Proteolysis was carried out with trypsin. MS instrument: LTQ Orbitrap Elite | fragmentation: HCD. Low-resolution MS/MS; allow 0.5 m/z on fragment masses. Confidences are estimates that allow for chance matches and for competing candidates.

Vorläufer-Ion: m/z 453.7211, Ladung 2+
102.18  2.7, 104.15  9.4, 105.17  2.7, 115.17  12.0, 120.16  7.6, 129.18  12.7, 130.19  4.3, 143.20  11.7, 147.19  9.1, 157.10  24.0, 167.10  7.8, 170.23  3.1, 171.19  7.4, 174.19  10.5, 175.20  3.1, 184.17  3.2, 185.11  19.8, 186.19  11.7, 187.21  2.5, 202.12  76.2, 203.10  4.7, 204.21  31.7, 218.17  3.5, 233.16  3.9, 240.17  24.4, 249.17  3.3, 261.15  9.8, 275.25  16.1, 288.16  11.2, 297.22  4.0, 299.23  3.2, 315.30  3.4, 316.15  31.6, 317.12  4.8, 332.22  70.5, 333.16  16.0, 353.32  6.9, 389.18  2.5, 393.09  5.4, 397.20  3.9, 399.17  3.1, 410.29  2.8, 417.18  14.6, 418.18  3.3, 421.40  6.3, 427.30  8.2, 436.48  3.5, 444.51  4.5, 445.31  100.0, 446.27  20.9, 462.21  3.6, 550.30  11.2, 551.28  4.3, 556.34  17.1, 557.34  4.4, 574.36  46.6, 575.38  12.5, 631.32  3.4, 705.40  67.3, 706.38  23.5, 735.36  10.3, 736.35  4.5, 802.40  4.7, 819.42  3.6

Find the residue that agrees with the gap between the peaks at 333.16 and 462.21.
A difference of 129.05 is observed; it matches glutamate (E), residue mass 129.04.

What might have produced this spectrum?
SNMEIGAGK (99%)

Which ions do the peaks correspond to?
104.15 immonium M
129.18 y1-H2O
147.19 y1
174.19 a2
184.17 b2-H2O
185.11 b2-NH3
202.12 b2
204.21 y2
275.25 y3
316.15 b3-NH3
332.22 y4
333.16 b3
353.32 y7++
410.29 y8++
427.30 y5-H2O
445.31 y5
446.27 y5 isotope
462.21 b4
556.34 y6-H2O
574.36 y6
705.40 y7
706.38 y7 isotope
802.40 y8-NH3
819.42 y8

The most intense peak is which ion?
For m/z 445.31, the assignment is y5: the last 5 residues (IGAGK), charge 1+.